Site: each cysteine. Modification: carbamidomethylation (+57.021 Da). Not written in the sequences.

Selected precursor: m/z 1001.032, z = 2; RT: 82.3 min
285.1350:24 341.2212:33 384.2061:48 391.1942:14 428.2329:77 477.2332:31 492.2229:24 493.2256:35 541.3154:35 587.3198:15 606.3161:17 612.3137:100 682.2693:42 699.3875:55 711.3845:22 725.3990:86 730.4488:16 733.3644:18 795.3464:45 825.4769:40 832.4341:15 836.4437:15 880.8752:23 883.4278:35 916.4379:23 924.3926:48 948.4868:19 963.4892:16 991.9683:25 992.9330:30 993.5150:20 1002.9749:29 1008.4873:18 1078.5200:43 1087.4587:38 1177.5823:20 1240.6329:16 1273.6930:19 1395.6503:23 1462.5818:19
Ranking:
1) FHVDIIVVDTYPFNPPK (99%)
Monoisotopic mass: 2000.0407 Da | Share of listed intensity explained: 33% | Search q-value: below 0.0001 | Precursor neutral mass: 2000.049 Da | Order taken from the database: F1-H2, D4-I5, T10-Y11, P12-N14, P15-K17
Ions assigned:
- 285.1350: b_2
- 341.2212: y_3
- 384.2061: b_3
- 612.3137: b_5
- 699.3875: y_6
- 725.3990: b_6
- 963.4892: y_8
- 1078.5200: y_9
- 1177.5823: y_10

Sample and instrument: Source species: Adineta vaga. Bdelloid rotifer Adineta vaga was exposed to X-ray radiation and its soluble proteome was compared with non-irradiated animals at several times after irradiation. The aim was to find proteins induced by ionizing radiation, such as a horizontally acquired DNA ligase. Recorded for this sample: material: whole animal soluble protein extract. The sample was digested using trypsin. Acquisition was done on timsTOF Pro.